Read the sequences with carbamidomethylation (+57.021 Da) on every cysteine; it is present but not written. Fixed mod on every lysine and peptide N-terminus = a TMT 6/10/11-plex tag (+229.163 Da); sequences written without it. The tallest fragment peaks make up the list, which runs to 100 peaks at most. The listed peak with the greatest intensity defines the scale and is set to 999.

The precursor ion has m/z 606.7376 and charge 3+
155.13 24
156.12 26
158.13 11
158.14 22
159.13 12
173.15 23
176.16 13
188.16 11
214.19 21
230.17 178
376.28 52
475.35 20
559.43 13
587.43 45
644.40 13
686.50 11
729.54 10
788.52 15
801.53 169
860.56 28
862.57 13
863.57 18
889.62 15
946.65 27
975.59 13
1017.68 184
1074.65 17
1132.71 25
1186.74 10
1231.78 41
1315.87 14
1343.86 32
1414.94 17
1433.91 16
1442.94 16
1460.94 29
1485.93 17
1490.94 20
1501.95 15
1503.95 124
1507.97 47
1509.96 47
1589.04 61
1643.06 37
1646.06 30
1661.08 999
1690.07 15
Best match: KVDAGGKVK
Estimated confidence: 0.99
Modified residues: only the fixed ones; Monoisotopic mass: 1817.1910 Da; Precursor error: -0.0 ppm; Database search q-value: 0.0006; Observed mass: 1817.191 Da
Annotation: y6 (1017.68) | intact tag (230.17) | b3 (801.53) | y1 (376.28) | b1 (587.43) | y8 (1231.78) | b7 (1343.86) | y5 (946.65) | y7 (1132.71) | y2 (475.35) | a8 (1414.94) | b8 (1442.94) | y4 (889.62) | a7 (1315.87) | a1 (559.43) | b2 (686.50)

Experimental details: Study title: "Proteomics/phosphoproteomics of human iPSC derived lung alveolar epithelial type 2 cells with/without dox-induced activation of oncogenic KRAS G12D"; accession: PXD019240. Species: Homo sapiens. Conditions of this sample: strain: iPSC line with NKX2-1 GFP and SFTPC tdTomato reporters; material: iPSC-derived alveolar epithelial type 2 cells; genotype: doxycycline-inducible KRAS G12D in AAVS1; extract: whole proteome; tmt mix: doxycycline vs vehicle. Protein cleavage by trypsin. Instrument | Q Exactive HF-X. Charge deconvolution was applied to those fragments whose charge was readable.